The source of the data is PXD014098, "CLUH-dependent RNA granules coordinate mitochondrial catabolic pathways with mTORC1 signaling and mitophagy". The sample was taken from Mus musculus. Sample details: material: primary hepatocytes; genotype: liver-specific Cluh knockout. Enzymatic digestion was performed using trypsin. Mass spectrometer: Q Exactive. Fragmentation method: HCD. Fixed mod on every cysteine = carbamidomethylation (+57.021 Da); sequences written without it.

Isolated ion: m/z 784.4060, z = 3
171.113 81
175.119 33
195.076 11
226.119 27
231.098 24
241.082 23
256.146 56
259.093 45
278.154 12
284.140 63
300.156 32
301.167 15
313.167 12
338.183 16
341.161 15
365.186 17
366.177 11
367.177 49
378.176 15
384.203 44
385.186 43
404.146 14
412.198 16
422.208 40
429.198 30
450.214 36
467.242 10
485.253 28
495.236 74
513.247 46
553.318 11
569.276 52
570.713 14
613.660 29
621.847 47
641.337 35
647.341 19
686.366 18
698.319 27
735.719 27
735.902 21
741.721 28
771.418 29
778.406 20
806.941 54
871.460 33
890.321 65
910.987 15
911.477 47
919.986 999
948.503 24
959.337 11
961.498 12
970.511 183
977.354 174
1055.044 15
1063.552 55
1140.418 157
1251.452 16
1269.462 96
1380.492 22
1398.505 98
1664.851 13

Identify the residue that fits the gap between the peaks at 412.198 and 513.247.
They sit 101.049 apart, and that matches threonine (T) (residue mass 101.048).

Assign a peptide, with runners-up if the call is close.
AGPWTPEAAVEHPEAVRQLHR
Conf.: 0.99
Other candidates: -

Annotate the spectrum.
int AV (171.11), y1+ (175.12), b3+ (226.12), int PW-CO (256.15), int PW (284.14), int AVE (300.16), int GPW (341.16), int VEH (366.18), int PWT-H2O (367.18), a4+ (384.20), int PWT (385.19), b4+ (412.20), a5+ (485.25), b5-H2O+ (495.24), b5+ (513.25), y4+ (553.32), y10++ (621.85), y11++ (686.37), y12++ (735.90), y19+++ (741.72), y13++ (771.42), precursor-H2O+++ (778.41), y14++ (806.94), y15++ (871.46), y16-H2O++ (910.99), y16-NH3++ (911.48), y16++ (919.99), y17-H2O++ (961.50), y17++ (970.51), y18-NH3++ (1055.04), y18++ (1063.55)